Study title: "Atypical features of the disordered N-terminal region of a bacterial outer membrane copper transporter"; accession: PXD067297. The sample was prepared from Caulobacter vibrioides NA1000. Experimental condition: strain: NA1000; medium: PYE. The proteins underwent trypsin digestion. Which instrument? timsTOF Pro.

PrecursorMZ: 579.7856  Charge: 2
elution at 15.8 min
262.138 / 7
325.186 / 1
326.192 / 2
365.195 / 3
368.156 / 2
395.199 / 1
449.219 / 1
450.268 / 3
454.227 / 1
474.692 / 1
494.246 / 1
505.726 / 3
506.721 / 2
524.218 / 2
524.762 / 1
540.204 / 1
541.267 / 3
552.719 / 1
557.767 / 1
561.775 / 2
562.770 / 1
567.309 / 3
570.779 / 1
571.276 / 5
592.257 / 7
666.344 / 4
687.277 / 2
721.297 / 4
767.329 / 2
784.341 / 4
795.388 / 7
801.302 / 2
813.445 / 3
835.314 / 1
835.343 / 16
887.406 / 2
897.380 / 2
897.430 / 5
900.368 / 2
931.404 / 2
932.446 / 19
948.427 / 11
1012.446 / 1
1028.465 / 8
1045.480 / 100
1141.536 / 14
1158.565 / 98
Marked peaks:
262.14: y2+ +DK
592.26: y5+ +SQD
721.30: y6+ +E
835.34: y7+ +N
948.43: y8+ +L
1045.48: y9+ +P
567.31: b5+
897.43: b8+ +SQD
931.40: y8-NH3+
570.78: precursor-H2O++
571.28: precursor-NH3++
1158.57: precursor+
325.19: internal-PLN
454.23: internal-PLNE
Candidate sequences: {"IPLNESQDDK": "99%"}
Modifications: none
Chemical formula: C48H79N13O20
Share of listed intensity explained: 72%
Bond coverage: 6 of 9
Organism: Caulobacter vibrioides
Neutral mass: 1157.557 Da
Probable second peptide in the scan: INHETDGFVK (2+), giving b3+ 365.20, y4+ 450.27, y6+ 666.34, b7+ 767.33, y7+ 795.39, y8+ 932.45